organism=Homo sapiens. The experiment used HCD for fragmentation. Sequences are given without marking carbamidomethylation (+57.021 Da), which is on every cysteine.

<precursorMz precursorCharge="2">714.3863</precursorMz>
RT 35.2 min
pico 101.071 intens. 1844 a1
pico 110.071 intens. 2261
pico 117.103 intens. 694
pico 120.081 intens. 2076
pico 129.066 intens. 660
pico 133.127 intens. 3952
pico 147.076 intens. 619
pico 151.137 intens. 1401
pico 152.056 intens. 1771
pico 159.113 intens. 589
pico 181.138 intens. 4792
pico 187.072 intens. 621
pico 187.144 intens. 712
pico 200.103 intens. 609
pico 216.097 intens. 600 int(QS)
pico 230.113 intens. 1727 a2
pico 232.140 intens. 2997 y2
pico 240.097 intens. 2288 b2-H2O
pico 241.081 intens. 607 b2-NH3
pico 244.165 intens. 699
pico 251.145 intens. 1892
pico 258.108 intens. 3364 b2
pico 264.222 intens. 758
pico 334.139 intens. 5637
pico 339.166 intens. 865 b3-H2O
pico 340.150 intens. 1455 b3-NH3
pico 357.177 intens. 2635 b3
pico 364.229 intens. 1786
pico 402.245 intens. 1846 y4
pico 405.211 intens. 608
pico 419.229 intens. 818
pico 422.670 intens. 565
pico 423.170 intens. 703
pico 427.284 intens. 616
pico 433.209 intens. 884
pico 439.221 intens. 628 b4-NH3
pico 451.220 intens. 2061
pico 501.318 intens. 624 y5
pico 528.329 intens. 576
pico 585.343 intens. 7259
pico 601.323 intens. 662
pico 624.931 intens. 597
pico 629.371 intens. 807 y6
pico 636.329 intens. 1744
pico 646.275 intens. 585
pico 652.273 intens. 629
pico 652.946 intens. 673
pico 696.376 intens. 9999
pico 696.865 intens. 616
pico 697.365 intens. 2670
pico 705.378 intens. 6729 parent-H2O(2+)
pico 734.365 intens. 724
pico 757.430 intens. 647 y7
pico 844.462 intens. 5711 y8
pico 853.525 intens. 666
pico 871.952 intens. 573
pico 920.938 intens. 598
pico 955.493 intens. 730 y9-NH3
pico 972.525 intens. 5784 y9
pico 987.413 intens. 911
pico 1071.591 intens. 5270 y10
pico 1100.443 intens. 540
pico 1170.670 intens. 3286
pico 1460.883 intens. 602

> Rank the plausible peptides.
QEVVQSQQVAVGR (prob. 0.99)

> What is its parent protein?
Rho guanine nucleotide exchange factor 1 (ARHGEF1, Q92888), residues 140 to 152.

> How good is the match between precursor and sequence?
+3.6 ppm, based on a calculated m/z of 714.3837.